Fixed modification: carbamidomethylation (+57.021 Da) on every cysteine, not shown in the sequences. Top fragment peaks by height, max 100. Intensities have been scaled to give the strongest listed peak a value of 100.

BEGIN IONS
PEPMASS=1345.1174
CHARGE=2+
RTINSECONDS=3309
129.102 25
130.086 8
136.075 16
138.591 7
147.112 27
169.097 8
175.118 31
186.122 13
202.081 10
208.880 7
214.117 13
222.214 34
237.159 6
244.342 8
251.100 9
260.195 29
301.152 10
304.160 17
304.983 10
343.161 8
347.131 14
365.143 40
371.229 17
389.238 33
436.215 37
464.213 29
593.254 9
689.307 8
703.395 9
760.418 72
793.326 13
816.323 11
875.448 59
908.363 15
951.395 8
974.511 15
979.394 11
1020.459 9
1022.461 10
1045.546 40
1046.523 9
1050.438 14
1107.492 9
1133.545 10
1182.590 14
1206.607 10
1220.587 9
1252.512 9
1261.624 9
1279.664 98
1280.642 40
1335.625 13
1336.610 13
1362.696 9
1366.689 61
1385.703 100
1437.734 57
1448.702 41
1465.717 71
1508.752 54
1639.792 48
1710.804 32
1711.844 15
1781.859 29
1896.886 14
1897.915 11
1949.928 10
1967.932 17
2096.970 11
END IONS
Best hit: YSNVEEADAAMAASPHAVDGNTVELK
P(correct): 99%
Modified residues: none | Share of listed intensity explained: 67% | Protein's organism: Mus musculus | Precursor neutral mass: 2688.220 Da | Stretches of unproven order: Y1-S2, N21-V23
Peaks accounted for:
147.112	y1 +K
260.195	y2 +L
389.238	y3 +E
703.395	y6 +NTV
760.418	y7 +G
875.448	y8 +D
974.511	y9 +V
1045.546	y10 +A
1182.590	y11 +H
1279.664	y12 +P
1366.689	y13 +S
1437.734	y14 +A
1508.752	y15 +A
1639.792	y16 +M
1710.804	y17 +A
1781.859	y18 +A
1896.886	y19 +D
1967.932	y20 +A
2096.970	y21 +E
251.100	b2 +YS
365.143	b3 +N
464.213	b4 +V
593.254	b5 +E
793.326	b7 +EA
908.363	b8 +D
979.394	b9 +A
1050.438	b10 +A
1252.512	b12 +MA
129.102	y1-H2O
130.086	y1-NH3
371.229	y3-H2O
1261.624	y12-H2O
1949.928	y20-H2O
347.131	b3-H2O
436.215	a4
951.395	a9
1336.610	p-NH3(2+)
186.122	NV-CO internal
202.081	SN internal
214.117	NV internal
343.161	NVE internal
136.075	immonium Y

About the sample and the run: Organism(s): Mus musculus. Recorded for this sample: material: male germ cells; time: round spermatids; fraction: fraction 1. The peptides result from digestion with trypsin. Fragmentation was carried out by HCD, with Q Exactive HF as the instrument.